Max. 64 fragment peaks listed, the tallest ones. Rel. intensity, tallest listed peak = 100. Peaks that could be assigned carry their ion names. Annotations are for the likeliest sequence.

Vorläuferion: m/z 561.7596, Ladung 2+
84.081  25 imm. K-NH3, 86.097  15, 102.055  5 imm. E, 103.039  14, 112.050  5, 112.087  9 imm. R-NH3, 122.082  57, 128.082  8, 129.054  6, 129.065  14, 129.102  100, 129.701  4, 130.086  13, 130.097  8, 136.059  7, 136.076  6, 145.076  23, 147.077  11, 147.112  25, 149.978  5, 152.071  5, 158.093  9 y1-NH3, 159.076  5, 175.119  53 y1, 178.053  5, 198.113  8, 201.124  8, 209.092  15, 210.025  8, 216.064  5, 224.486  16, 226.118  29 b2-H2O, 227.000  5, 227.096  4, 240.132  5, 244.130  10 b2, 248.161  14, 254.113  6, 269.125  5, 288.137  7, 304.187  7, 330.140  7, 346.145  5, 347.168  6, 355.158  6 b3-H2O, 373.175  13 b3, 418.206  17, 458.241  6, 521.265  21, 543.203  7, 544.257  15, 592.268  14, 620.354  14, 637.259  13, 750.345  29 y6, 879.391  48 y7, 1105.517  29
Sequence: KDEC[Carbamidomethyl]RMAGR, probability 90%
Modifications: carbamidomethylation on C4 | Chemical formula: C42H75N17O15S2 | Error: -2.1 ppm | Backbone bonds with an ion: 3 of 8 | Protein's organism: Chlamydomonas reinhardtii | Neutral mass: 1121.505 Da

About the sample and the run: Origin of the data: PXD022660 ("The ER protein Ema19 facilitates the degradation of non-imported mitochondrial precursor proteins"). The study's record names Chlamydomonas reinhardtii and Saccharomyces cerevisiae. Sample details: material: cell lysate; medium: full medium with 2% glucose; extract: GFP-Trap co-immunoprecipitation, on-bead tryptic digest. Digestion of the proteins employed trypsin. Spectrometer: Q Exactive HF. Note that fragments of known charge are reported as if singly charged.